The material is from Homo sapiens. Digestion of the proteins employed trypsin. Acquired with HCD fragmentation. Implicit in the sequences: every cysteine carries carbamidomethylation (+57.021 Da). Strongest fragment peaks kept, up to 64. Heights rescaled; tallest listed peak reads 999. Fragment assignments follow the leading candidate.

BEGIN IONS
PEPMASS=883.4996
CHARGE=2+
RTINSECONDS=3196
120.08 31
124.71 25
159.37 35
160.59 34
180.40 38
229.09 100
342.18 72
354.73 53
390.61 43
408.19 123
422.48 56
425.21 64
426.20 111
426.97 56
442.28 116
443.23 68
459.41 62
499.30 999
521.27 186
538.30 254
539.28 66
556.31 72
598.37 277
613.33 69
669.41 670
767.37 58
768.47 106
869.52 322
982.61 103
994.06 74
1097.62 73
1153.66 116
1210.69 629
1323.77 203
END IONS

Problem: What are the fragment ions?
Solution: 442.28: y4, 499.30: y5, 598.37: y6, 669.41: y7, 768.47: y8, 869.52: y9, 982.61: y10, 1153.66: y12, 1210.69: y13, 1323.77: y14, 229.09: b3, 342.18: b4, 443.23: b5, 556.31: b6, 613.33: b7, 425.21: b5-H2O, 426.20: b5-NH3, 538.30: b6-H2O, 539.28: b6-NH3, 767.37: b9-NH3

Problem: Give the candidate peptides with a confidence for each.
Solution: GGNLTLGGNLTVAVGPLGR
Confidence in the match: 0.99

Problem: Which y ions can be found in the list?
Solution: y4, y5, y6, y7, y8, y9, y10, y12, y13 and y14.